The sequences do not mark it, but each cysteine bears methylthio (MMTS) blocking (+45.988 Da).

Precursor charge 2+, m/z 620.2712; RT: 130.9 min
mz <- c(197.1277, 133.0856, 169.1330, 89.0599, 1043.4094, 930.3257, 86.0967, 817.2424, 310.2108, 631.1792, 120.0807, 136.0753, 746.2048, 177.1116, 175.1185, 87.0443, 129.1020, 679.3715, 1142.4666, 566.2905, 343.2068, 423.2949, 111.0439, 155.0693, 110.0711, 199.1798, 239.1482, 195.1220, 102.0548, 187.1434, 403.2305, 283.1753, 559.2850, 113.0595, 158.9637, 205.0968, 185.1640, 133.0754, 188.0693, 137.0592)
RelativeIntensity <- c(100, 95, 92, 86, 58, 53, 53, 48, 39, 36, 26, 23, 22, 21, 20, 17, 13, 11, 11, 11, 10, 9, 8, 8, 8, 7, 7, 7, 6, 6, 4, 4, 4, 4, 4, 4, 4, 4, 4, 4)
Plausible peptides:
1. PVILADACCSR - 0.99
Monoisotopic mass: 1238.5280 Da; Error: -0.1 ppm; Organism: Saccharomyces cerevisiae; Order taken from the database: P1-V2, A7-S10
Marked peaks:
* 175.1185 = y1
* 631.1792 = y5
* 746.2048 = y6
* 817.2424 = y7
* 930.3257 = y8
* 1043.4094 = y9
* 197.1277 = b2
* 310.2108 = b3
* 423.2949 = b4
* 169.1330 = a2
* 86.0967 = immonium L/I

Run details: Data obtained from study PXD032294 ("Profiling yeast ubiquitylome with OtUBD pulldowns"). Origin (species): Saccharomyces cerevisiae. Sample details: material: whole cell lysate, affinity pulldown eluate; medium: YPD; time: mid-exponential phase. Digestion: trypsin. Source instrument: Q Exactive.